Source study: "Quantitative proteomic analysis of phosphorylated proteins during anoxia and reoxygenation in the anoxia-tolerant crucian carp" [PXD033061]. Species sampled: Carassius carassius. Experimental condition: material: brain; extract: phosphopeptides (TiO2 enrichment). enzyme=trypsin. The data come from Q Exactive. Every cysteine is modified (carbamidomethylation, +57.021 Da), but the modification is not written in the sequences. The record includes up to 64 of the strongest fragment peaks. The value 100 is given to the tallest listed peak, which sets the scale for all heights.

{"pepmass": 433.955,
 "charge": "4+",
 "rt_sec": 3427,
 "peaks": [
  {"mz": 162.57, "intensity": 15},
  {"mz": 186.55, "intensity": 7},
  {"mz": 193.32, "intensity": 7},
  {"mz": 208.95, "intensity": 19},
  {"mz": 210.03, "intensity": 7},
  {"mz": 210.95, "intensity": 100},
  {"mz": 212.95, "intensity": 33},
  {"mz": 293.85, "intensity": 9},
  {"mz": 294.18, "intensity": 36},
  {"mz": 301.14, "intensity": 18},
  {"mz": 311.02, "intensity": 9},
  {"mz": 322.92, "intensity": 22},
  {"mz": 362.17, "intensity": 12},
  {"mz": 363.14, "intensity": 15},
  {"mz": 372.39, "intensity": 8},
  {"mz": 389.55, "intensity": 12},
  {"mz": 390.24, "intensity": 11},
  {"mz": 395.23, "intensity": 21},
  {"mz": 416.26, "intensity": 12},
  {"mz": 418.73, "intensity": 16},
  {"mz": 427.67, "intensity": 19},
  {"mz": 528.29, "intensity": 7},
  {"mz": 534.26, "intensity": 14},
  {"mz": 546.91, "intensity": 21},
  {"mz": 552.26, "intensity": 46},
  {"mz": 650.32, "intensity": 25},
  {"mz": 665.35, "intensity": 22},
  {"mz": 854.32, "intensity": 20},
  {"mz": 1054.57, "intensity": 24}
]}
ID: DKDHNDEITLEEFK [90%]
PTMs: none
Formula: C74H113N19O29
Calculated mass: 1731.7952 Da
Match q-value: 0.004
Observed mass: 1731.791 Da
Annotation:
- 294.18: y2
- 552.26: y4
- 665.35: y5
- 363.14: b6++
- 854.32: b7
- 427.67: b7++
- 534.26: y4-H2O